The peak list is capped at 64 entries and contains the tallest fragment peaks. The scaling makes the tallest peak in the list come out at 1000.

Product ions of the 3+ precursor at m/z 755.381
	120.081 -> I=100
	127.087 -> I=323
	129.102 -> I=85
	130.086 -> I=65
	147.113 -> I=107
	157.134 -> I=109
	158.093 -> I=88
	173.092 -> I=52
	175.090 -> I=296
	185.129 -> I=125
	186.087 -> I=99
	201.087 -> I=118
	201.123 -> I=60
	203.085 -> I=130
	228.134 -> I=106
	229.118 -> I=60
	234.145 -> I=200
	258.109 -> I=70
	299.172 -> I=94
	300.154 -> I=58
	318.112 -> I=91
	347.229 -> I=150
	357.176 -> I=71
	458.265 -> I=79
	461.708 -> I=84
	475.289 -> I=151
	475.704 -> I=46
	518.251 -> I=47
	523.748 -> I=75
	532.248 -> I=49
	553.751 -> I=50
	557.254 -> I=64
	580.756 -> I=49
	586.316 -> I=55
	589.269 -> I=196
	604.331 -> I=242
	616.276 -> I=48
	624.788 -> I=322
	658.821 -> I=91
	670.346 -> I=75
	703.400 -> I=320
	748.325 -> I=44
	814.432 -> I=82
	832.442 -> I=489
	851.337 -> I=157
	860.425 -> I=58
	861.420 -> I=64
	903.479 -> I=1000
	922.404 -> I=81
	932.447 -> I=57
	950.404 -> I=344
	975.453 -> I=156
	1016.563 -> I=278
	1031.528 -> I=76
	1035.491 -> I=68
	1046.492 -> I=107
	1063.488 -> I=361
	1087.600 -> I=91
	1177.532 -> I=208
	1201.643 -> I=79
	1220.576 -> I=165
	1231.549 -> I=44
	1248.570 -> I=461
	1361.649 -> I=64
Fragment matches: y1 = 147.113, y2 = 234.145, y3 = 347.229, y4 = 475.289, y5 = 604.331, y6 = 703.400, y7 = 832.442, y8 = 903.479, y9 = 1016.563, y10 = 1087.600, y11 = 1201.643, y18 2+ = 1031.528, b2 = 203.085, b3 = 318.112, b7 = 851.337, b8 = 950.404, b8 2+ = 475.704, b9 = 1063.488, b9 2+ = 532.248, b10 = 1177.532, b10 2+ = 589.269, b11 = 1248.570, b11 2+ = 624.788, b12 = 1361.649, y1-H2O = 129.102, y1-NH3 = 130.086, y4-NH3 = 458.265, y5-H2O = 586.316, y7-H2O = 814.432, b10-NH3 2+ = 580.756, b11-NH3 = 1231.549, b11-NH3 2+ = 616.276, a2 = 175.090, a8 = 922.404, a9 = 1035.491, a11 = 1220.576, internal-AL-CO = 157.134, internal-NA-CO = 158.093, internal-AE-CO = 173.092, internal-AL = 185.129, internal-NA = 186.087, internal-AE = 201.087, internal-LS = 201.123, internal-LN = 228.134, internal-EV = 229.118, internal-EQ = 258.109, internal-LNA = 299.172, internal-AEV = 300.154, internal-VEQ = 357.176, imm. F = 120.081
Leading candidate: AMDFDRDVLNALAEVEQLSK (very strong, 99%)
Chemical formula: C97H158N26O34S
Theoretical neutral mass: 2263.1154 Da
Backbone bonds with an ion: 15 of 19
Neutral mass: 2263.121 Da

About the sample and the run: Digestion was done with trypsin. The technique used to fragment the peptides was HCD.